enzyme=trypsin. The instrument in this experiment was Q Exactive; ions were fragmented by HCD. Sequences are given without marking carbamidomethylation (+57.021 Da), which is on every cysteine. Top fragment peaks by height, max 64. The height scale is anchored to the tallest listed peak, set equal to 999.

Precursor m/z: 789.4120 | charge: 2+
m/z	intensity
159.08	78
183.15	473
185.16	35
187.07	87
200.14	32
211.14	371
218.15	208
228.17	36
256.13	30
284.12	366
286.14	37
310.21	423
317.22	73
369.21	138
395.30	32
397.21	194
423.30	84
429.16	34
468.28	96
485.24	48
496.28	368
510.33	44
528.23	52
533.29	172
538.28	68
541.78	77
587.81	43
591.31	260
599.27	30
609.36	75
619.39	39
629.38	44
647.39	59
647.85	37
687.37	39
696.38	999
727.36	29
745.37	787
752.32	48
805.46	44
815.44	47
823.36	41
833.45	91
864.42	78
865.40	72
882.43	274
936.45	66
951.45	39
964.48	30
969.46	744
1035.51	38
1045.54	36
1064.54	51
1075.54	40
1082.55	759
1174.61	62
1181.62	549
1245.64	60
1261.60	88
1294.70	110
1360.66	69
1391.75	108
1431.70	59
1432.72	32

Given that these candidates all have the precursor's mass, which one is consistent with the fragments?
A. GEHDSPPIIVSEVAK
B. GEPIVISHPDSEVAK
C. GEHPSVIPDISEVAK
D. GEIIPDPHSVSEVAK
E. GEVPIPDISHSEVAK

Answer: B
Matched b and y ion counts: 10 for A, 24 for B, 10 for C, 10 for D and 14 for E.

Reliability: confident
Ion assignments: 159.08 a2 | 183.15 internal PI-CO | 187.07 b2 | 200.14 y2-H2O | 211.14 internal PI | 218.15 y2 | 256.13 a3 | 284.12 b3 | 310.21 internal PIV | 317.22 y3 | 369.21 a4 | 397.21 b4 | 423.30 internal PIVI | 429.16 internal PDSE | 468.28 a5 | 485.24 y9²⁺ | 496.28 b5 | 510.33 internal PIVIS | 528.23 internal PDSEV | 533.29 y5 | 541.78 y10²⁺ | 591.31 y11²⁺ | 609.36 b6 | 647.39 internal PIVISH | 647.85 y12²⁺ | 687.37 y13-H2O²⁺ | 727.36 y7-H2O | 745.37 y7 | 805.46 a8 | 815.44 b8-H2O | 833.45 b8 | 864.42 y8-H2O | 865.40 y8-NH3 | 882.43 y8 | 951.45 y9-H2O | 969.46 y9 | 1045.54 b10 | 1064.54 y10-H2O | 1082.55 y10 | 1181.62 y11 | 1261.60 b12 | 1294.70 y12 | 1360.66 b13 | 1391.75 y13 | 1431.70 b14